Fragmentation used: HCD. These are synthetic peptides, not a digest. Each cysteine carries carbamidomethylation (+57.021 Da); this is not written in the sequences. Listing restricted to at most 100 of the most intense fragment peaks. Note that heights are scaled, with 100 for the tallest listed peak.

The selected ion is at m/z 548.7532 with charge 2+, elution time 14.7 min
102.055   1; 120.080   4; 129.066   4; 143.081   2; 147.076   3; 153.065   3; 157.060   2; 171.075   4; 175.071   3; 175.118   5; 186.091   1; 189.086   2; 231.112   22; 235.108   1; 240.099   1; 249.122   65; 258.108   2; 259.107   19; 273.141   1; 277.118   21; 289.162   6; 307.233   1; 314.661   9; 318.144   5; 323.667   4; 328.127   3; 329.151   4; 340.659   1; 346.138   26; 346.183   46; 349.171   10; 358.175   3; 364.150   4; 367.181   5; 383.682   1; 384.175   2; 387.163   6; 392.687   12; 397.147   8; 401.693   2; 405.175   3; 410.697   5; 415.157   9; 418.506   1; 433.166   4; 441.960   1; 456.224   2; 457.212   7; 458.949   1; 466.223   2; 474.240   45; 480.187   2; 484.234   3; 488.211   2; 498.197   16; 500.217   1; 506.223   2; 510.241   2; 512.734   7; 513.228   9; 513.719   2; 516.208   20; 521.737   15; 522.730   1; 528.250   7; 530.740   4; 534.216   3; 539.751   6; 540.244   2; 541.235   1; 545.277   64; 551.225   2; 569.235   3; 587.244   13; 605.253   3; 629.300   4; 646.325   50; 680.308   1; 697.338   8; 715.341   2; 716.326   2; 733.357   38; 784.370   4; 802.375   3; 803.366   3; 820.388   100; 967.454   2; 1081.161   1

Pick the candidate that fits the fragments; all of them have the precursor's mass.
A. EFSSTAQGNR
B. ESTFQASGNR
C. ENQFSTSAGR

A, namely EFSSTAQGNR. b and y ions with a match: 16 for A, 5 for B and 3 for C.

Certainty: near certain, 99%
Annotation: 102.055: a1 | 120.080: F immonium | 147.076: internal SS-28 | 157.060: internal SS-18 | 171.075: internal ST-18 | 175.071: internal SS | 175.118: y1 | 189.086: internal ST | 235.108: internal FS | 249.122: a2 | 259.107: b2-18 | 273.141: y5^2 | 277.118: b2 | 289.162: y2 | 314.661: y6-18^2 | 323.667: y6^2 | 346.138: b3-18 | 346.183: y3 | 358.175: y7-18^2 | 364.150: b3 | 367.181: y7^2 | 401.693: y8-18^2 | 410.697: y8^2 | 433.166: b4-18 | 457.212: y4-17 | 474.240: y4 | 484.234: y9^2 | 528.250: y5-17 | 534.216: b5-18 | 539.751: p-18^2 | 540.244: p-17^2 | 545.277: y5 | 605.253: b6-18 | 629.300: y6-17 | 646.325: y6 | 715.341: y7-18 | 716.326: y7-17 | 733.357: y7 | 802.375: y8-18 | 803.366: y8-17 | 820.388: y8 | 967.454: y9